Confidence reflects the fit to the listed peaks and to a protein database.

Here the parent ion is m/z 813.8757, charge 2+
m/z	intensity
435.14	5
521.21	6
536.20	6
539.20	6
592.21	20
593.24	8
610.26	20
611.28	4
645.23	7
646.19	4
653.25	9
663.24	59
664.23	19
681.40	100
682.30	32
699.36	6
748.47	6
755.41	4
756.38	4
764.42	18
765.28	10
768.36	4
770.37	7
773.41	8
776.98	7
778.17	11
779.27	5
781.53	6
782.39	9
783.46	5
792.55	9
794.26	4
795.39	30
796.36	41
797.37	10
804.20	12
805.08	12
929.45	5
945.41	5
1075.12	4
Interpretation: YTPSEEQM(+15.99)AAVSAAR
Chance of being right: 60%
Observed mass: 1625.737 Da
Matched peaks: 645.23 y7, 792.55 y8

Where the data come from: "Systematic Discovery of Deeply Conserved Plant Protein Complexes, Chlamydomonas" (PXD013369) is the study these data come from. The biological source of the sample is Chlamydomonas reinhardtii. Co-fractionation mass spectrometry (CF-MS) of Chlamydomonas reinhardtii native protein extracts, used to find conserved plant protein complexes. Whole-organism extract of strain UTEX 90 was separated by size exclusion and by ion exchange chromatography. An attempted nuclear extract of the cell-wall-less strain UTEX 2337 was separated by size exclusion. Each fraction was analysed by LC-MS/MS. The sample: run type: fraction series; material: whole cells; fraction: 50. Cleaved with trypsin. Precursor fragmentation: CID. Expect fragment mass errors of up to 0.5 m/z.